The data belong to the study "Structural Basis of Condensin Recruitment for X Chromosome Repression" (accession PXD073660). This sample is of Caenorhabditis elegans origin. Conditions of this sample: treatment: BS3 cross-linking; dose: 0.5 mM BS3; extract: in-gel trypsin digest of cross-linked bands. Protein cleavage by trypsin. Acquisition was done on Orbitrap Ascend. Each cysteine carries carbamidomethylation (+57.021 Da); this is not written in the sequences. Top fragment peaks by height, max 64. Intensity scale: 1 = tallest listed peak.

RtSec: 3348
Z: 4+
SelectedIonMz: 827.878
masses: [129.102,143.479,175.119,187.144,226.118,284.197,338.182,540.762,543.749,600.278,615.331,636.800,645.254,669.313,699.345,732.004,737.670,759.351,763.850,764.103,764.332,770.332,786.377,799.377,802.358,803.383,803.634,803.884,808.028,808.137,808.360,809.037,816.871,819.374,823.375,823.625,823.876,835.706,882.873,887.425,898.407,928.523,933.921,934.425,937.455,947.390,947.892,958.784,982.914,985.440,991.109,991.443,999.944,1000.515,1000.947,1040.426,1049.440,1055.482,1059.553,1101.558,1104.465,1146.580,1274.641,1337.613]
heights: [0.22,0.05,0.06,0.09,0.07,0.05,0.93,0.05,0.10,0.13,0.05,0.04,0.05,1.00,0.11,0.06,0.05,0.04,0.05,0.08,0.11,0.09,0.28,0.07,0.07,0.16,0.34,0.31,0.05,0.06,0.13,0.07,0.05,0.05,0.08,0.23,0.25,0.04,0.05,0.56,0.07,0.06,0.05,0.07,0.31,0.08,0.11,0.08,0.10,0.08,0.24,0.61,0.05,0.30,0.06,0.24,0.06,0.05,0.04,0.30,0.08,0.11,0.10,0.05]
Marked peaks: y1+ +R at 175.12 | y2+ +Y at 338.18 | y4+ +FD at 600.28 | y5+ +V at 699.35 | y6+ +S at 786.38 | y7+ +T at 887.43 | y8+ +L at 1000.52 | y9+ +T at 1101.56 | y10++ +K at 615.33 | y16++ at 937.46 | b10++ at 543.75 | b16++ at 882.87 | b17++ +E at 947.39 | b18++ +A at 982.91 | b19++ +D at 1040.43 | b20++ +K at 1104.47 | b21+++ +T at 770.33 | b22+++ +L at 808.03 | b27+++ at 991.11 | b13-H3PO4+ at 1337.61 | b13-H3PO4++ at 669.31 | b17-H3PO4++ at 898.41 | b18-H3PO4++ at 933.92 | b19-H3PO4++ at 991.44 | b20-H3PO4++ at 1055.48 | p-H3PO4++++ at 803.38 | p-H2O++++ at 823.38 | p-NH3++++ at 823.63 | int(PTMEAD) at 645.25 | p-H3PO4++++ M+1 at 803.63 | p-H3PO4++++ M+2 at 803.88 | b22+++ M+1 at 808.36 | p-NH3++++ M+1 at 823.88 | b18-H3PO4++ M+1 at 934.43 | b17++ M+1 at 947.89
Ranked matches:
1) AADDRNETGRPAT(ph)PTMEADKTLTSVFDYR, 0.90
Molecular formula: C135H215N40O53PS
Theoretical neutral mass: 3307.4817 Da
Intensity explained: 79%